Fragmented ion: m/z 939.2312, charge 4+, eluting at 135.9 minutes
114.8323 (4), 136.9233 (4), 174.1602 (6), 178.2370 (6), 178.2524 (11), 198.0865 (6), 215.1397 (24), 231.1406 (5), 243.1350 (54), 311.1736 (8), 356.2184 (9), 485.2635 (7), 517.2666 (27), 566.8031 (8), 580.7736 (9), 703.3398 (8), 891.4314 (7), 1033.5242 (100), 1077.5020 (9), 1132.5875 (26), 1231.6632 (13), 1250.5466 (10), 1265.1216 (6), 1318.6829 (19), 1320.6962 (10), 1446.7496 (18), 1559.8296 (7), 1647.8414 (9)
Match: LEIEPVQVSHDQDATLNFATVQSVVPGAHGLYYR, 60%
Interpreted peaks: 1033.5242 y9+, 243.1350 b2+, 517.2666 y9++, 1132.5875 b10+, 215.1397 a2+, 1318.6829 y12+, 1446.7496 y13+, 1231.6632 y11+, 356.2184 b3+, 566.8031 b10++, 485.2635 b4+

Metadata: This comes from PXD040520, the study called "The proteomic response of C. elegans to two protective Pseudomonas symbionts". Sample from Caenorhabditis elegans. The peptides come from proteins digested with trypsin. The mass spectrometer used was Orbitrap Fusion Lumos, with HCD as the fragmentation method.